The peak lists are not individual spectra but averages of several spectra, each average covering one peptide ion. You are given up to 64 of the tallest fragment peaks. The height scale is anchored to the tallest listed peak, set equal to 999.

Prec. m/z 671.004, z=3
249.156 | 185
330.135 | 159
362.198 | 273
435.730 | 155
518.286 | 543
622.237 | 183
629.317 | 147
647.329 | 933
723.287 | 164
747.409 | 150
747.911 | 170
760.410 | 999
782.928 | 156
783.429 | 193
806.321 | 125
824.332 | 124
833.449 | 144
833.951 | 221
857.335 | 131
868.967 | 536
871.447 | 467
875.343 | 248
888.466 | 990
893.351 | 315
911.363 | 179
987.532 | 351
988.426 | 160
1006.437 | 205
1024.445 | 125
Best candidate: SNQYETTSLVQIEGVNTK
Estimated probability: 99%
Mods: none | Molecular formula: C85H139N23O33 | Monoisotopic mass: 2009.9906 Da | Intensity explained: 74% | Stretches of unproven order: S1-Q3, Y4-E5, G14-V15, N16-K18
Ions assigned:
- y3, 362.198
- y5, 518.286
- y6, 647.329
- y7, 760.410
- y8, 888.466
- y9, 987.532
- b3, 330.135
- b5, 622.237
- b6, 723.287
- b7, 824.332
- b8, 911.363
- b9, 1024.445
- y6-H2O, 629.317
- y8-NH3, 871.447
- y8-H2O(2+), 435.730
- b7-H2O, 806.321
- b8-H2O, 893.351
- b9-H2O, 1006.437

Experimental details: In terms of species, the sample is from Zea mays. The technique used to fragment the peptides was CID.